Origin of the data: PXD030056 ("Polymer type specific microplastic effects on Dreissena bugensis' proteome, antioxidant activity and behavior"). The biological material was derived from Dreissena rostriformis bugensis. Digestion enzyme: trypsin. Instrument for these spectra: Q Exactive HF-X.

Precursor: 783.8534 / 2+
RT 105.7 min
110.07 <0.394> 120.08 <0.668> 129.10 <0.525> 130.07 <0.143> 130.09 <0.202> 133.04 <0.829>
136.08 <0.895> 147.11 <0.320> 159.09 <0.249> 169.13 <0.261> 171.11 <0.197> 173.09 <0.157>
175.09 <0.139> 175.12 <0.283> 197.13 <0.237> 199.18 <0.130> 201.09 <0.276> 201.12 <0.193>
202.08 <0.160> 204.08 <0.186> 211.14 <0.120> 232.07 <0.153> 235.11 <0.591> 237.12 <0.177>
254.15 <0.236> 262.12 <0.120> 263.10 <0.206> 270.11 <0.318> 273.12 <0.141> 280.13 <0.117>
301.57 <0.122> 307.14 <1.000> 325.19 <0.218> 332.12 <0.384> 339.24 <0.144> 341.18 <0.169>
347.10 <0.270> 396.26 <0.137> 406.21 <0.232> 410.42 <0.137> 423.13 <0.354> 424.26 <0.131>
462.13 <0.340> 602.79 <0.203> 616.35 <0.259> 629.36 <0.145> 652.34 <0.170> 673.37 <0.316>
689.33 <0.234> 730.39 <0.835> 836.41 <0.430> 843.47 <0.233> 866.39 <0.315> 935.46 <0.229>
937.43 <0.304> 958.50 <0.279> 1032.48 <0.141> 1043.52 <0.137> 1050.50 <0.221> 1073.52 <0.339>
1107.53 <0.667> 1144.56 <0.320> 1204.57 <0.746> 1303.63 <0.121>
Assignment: DFC(cam)ADDIGGPLVC(cam)K
Reliability: almost certain
Modifications: carbamidomethylation on C3 and carbamidomethylation on C13; Elemental formula: C66H103N17O23S2; Share of listed intensity explained: 44%; Bonds covered: 11 of 13; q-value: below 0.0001; Protein: Peptidase S1 domain-containing protein (DPMN_034797, A0A9D4RK19); Observed mass: 1565.692 Da; Order not fixed by the main ion series: D1-F2, P10-L11
Identified fragments:
110.07 <0.394>[none] 120.08 <0.668>[immonium F] 129.10 <0.525>[y1-H2O] 130.07 <0.143>[none] 130.09 <0.202>[y1-NH3] 133.04 <0.829>[immonium C(cam)]
136.08 <0.895>[none] 147.11 <0.320>[y1] 159.09 <0.249>[none] 169.13 <0.261>[none] 171.11 <0.197>[none] 173.09 <0.157>[none]
175.09 <0.139>[none] 175.12 <0.283>[none] 197.13 <0.237>[none] 199.18 <0.130>[none] 201.09 <0.276>[none] 201.12 <0.193>[none]
202.08 <0.160>[none] 204.08 <0.186>[none] 211.14 <0.120>[none] 232.07 <0.153>[none] 235.11 <0.591>[a2] 237.12 <0.177>[none]
254.15 <0.236>[none] 262.12 <0.120>[none] 263.10 <0.206>[b2] 270.11 <0.318>[none] 273.12 <0.141>[none] 280.13 <0.117>[none]
301.57 <0.122>[none] 307.14 <1.000>[y2] 325.19 <0.218>[int IGGP] 332.12 <0.384>[none] 339.24 <0.144>[none] 341.18 <0.169>[none]
347.10 <0.270>[int C(cam)AD] 396.26 <0.137>[none] 406.21 <0.232>[y3] 410.42 <0.137>[none] 423.13 <0.354>[b3] 424.26 <0.131>[none]
462.13 <0.340>[int C(cam)ADD] 602.79 <0.203>[none] 616.35 <0.259>[y5] 629.36 <0.145>[none] 652.34 <0.170>[none] 673.37 <0.316>[y6]
689.33 <0.234>[none] 730.39 <0.835>[y7] 836.41 <0.430>[none] 843.47 <0.233>[y8] 866.39 <0.315>[none] 935.46 <0.229>[none]
937.43 <0.304>[none] 958.50 <0.279>[y9] 1032.48 <0.141>[none] 1043.52 <0.137>[none] 1050.50 <0.221>[none] 1073.52 <0.339>[y10]
1107.53 <0.667>[none] 1144.56 <0.320>[y11] 1204.57 <0.746>[none] 1303.63 <0.121>[none]